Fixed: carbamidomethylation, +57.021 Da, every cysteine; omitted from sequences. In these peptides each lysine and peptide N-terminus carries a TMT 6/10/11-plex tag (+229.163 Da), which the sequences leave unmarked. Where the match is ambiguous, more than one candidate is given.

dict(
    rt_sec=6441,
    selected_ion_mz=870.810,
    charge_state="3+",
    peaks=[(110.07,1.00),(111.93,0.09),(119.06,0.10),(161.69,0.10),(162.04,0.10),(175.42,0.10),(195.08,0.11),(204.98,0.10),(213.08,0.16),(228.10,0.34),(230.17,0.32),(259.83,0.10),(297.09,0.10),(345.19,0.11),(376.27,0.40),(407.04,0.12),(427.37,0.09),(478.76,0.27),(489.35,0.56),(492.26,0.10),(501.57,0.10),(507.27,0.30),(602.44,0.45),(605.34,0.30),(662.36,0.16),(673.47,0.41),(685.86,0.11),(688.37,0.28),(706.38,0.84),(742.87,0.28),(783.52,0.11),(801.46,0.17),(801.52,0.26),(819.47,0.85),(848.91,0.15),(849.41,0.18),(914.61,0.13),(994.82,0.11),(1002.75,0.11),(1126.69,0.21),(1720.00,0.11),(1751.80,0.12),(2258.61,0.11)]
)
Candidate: DFLTLHGLQDDPDLQALLK, probability 0.99
Modified residues: only the fixed ones
Formula: C113[13C]8H194N26[15N]2O35
Theoretical neutral mass: 2609.4470 Da
Bonds covered: 14 of 18
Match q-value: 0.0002
Protein match: 1-phosphatidylinositol 4,5-bisphosphate phosphodiesterase delta-1 (Plcd1, Q8R3B1)
Taxon: Mus musculus
Measured neutral mass: 2609.408 Da
Residues the ladder does not order: L8-D11, P12-D13
Assigned peaks: 110.07 H immonium; 195.08 internal-HG; 213.08 internal-DP; 230.17 intact tag; 345.19 b1+; 376.27 y1+; 478.76 b6++; 489.35 y2+; 492.26 b2+; 507.27 b7++; 602.44 y3+; 605.34 b3+; 673.47 y4+; 688.37 b4-H2O+; 706.38 b4+; 742.87 b11++; 801.46 b5-H2O+; 801.52 y5+; 819.47 b5+; 848.91 b13++; 849.41 b13++ 13C; 914.61 y6+; 1126.69 y8+

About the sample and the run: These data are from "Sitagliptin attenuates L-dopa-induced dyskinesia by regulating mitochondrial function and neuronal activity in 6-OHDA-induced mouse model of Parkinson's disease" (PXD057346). organism=Mus musculus. Sample conditions: run type: fraction series; material: striatum; mixed conditions: vehicle + L-dopa and sitagliptin + L-dopa; fraction: fraction 05. Enzymatic digestion was performed using trypsin. MS/MS on Orbitrap Exploris 240, fragmentation by HCD.